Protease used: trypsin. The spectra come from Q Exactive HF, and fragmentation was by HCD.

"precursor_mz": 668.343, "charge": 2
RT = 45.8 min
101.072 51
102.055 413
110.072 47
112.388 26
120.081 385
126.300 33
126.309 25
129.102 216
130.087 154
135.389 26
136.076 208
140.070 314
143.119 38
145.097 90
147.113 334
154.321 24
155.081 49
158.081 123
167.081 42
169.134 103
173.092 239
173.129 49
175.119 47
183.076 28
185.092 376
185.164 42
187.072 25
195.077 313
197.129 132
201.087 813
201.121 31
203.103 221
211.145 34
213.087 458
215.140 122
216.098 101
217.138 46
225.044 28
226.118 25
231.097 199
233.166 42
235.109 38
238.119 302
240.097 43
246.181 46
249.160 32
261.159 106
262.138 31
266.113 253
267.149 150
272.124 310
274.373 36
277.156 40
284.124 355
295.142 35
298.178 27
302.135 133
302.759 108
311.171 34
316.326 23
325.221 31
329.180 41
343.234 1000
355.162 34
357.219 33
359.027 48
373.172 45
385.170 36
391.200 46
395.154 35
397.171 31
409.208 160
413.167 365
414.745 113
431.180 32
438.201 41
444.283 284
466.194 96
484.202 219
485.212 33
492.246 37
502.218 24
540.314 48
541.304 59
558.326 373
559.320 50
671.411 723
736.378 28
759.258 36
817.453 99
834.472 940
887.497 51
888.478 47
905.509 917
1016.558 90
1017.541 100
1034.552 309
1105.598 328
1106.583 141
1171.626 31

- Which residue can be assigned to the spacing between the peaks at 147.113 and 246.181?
  Here the gap is 99.068, a match for valine (V) with its residue mass of 99.068.

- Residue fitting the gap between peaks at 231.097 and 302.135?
  With a residue mass of 71.037, alanine (A) matches the gap of 71.038.

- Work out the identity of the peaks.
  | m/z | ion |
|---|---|
| 343.234 | y3 |
| 834.472 | y7 |
| 905.509 | y8 |
| 201.087 | int(AE) |
| 671.411 | y6 |
| 213.087 | b2-18 |
| 102.055 | a1 |
| 558.326 | y5 |
| 413.167 | b4-18 |
| 284.124 | b3-18 |
| 147.113 | y1 |
| 1105.598 | y10 |
| 272.124 | int(AEA) |
| 1034.552 | y9 |
| 444.283 | y4 |
| 173.092 | int(TA) |
| 203.103 | a2 |
| 484.202 | b5-18 |
| 129.102 | y1-18 |
| 136.076 | Imm-Y |
| 231.097 | b2 |
| 130.087 | y1-17 |
| 302.135 | b3 |
| 197.129 | int(PV) |
| 169.134 | int(PV-28) |
| 216.098 | int(NT) |
| 1017.541 | y9-17 |
| 817.453 | y7-17 |
| 145.097 | int(TA-28) |
| 541.304 | y5-17 |
| 887.497 | y8-18 |
| 155.081 | int(TA-18) |
| 540.314 | y5-18 |
| 888.478 | y8-17 |
| 246.181 | y2 |
| 391.200 | int(YLN) |
| 373.172 | int(TAEA) |
| 329.180 | int(LNT) |
| 277.156 | int(YL) |
| 235.109 | int(AY) |
| 492.246 | int(YLNT) |
| 311.171 | int(LNT-18) |
| 431.180 | b4 |
| 249.160 | int(YL-28) |
| 183.076 | int(AE-18) |
| 298.178 | int(TPV) |
| 502.218 | b5 |

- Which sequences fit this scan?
  1. ETAEAYLNTPVK, probability 99%

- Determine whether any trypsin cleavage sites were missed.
  None.